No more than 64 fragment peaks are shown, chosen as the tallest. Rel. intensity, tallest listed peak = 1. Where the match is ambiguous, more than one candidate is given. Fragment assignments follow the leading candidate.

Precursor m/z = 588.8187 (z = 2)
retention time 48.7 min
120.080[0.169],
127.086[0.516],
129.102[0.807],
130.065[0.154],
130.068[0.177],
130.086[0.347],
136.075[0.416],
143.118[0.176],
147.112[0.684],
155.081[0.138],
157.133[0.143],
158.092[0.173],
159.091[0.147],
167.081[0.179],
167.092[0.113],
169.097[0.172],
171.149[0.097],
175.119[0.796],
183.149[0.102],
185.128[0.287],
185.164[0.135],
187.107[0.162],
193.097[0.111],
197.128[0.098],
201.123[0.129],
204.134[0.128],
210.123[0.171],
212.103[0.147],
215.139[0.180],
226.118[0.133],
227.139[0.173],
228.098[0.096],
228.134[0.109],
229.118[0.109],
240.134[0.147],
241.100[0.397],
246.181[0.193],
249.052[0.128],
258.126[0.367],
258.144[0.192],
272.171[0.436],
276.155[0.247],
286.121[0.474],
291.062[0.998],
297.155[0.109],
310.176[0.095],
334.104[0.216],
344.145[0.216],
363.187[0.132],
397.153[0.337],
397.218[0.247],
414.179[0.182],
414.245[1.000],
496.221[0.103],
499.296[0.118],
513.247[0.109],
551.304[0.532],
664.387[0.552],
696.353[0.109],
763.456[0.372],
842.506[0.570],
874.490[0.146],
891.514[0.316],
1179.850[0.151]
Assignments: 127.086 = a1; 155.081 = b1; 158.092 = y1-NH3; 175.119 = y1; 240.134 = int PAA; 258.126 = a2; 276.155 = y5++; 286.121 = b2; 397.153 = b3-NH3; 397.218 = y4-NH3; 414.179 = b3; 414.245 = y4; 496.221 = b4-NH3; 513.247 = b4; 551.304 = y5; 664.387 = y6; 763.456 = y7; 874.490 = y8-NH3; 891.514 = y8
Ranked matches:
1. (+26.02)-QMQVLHPAAR (confidence 0.85)
2. another sequence or form (confidence 0.15)
Modifications: an acetaldehyde adduct on the N-terminus; Calculated mass: 1175.6233 Da; Precursor mass error: -0.4 ppm; Explained intensity: 40%; Species: Homo sapiens; Measured neutral mass: 1175.623 Da; Order taken from the database: P7-A9

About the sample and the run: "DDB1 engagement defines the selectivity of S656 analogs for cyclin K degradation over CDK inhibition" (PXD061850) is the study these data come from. This sample is of Homo sapiens origin. enzyme=trypsin. MS/MS on Q Exactive HF, fragmentation by HCD.